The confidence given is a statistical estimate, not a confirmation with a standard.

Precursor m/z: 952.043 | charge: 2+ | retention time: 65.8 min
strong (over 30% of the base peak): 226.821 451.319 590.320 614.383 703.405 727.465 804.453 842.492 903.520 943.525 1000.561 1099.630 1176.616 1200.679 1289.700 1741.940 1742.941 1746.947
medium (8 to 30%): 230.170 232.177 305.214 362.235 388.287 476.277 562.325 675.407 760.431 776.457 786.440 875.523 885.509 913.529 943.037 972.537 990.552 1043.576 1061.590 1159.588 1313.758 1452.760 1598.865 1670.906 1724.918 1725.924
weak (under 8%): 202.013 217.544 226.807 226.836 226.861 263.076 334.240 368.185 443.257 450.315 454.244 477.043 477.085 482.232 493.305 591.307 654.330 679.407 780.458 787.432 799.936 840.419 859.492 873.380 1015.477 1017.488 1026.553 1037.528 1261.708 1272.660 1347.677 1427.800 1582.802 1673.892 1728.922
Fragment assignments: y6 (1000.561), y1 (451.319), b9 (1176.616), y3 (727.465), b5 (804.453), b4 (703.405), b6 (903.520), y2 (614.383), b3 (590.320), precursor-17^2+ (943.525), y7 (1099.630), y8 (1200.679), b10 (1289.700), y4 (842.492), a4 (675.407), tag ion (305.214), b7 (990.552), y5 (913.529), precursor-18^2+ (943.037), b6-18 (885.509), b11 (1452.760), b5-18 (786.440), b8 (1061.590), b2 (476.277), b1 (362.235), a6 (875.523), b8-18 (1043.576), y9 (1313.758), a3 (562.325), b9-17 (1159.588), a5 (776.457), b7-18 (972.537), b5-17 (787.432), y10 (1427.800), a10 (1261.708), a1 (334.240)
First choice: [TMTpro]-GNNLTVSADLYK[TMTpro] [99%]
PTMs: a TMTpro tag on the N-terminus and a TMTpro tag on K12 | Elemental formula: C72[13C]14H141N17[15N]4O26 | Calculated mass: 1902.0708 Da | Intensity explained: 69% | Cleavages seen: 11 of 11 | Precursor neutral mass: 1902.071 Da

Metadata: Proteolytic enzyme: trypsin. These spectra were measured on Orbitrap Fusion Lumos.